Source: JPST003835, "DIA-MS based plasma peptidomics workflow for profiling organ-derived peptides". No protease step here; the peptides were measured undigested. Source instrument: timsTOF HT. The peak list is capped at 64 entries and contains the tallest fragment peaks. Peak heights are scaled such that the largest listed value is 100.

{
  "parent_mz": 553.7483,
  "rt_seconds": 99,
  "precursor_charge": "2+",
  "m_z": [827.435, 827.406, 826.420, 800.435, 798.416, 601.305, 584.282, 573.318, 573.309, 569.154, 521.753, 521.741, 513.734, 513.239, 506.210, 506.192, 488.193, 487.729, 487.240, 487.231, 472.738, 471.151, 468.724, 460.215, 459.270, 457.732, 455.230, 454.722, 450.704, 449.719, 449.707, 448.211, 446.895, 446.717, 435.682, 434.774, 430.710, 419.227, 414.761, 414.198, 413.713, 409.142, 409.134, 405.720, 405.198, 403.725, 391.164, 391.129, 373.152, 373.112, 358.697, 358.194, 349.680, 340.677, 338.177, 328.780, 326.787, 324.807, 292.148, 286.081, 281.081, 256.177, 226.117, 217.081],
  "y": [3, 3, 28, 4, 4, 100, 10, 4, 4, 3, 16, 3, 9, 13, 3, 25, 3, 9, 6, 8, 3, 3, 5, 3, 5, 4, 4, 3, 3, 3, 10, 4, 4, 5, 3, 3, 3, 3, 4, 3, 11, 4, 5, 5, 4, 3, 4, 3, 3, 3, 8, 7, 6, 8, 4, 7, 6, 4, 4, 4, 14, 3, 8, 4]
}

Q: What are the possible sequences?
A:
#1 VRSGSNPQM(+15.99)D - secure, 99%

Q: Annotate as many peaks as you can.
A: 217.081 -> y2-CH4SO; 226.117 -> internal PQ; 256.177 -> b2; 281.081 -> y2; 292.148 -> b6-H2O 2+; 340.677 -> b7-H2O 2+; 349.680 -> b7 2+; 373.152 -> internal PQM(+15.99); 391.129 -> y3-H2O; 405.198 -> b8-NH3 2+; 409.142 -> y3; 413.713 -> b8 2+; 487.231 -> b9 2+; 487.729 -> b9 2+ iso1; 506.192 -> y4; 521.753 -> precursor-CH4SO 2+; 573.309 -> a6; 584.282 -> b6-NH3; 601.305 -> b6; 826.420 -> b8

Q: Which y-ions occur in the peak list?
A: y2, y3 and y4.

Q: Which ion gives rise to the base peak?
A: At m/z 601.305: b6, corresponding to the first 6 residues (VRSGSN), charge 1+.

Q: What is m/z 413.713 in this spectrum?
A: That's b8 2+ at m/z 413.713, in other words the first 8 residues (VRSGSNPQ), charge 2+.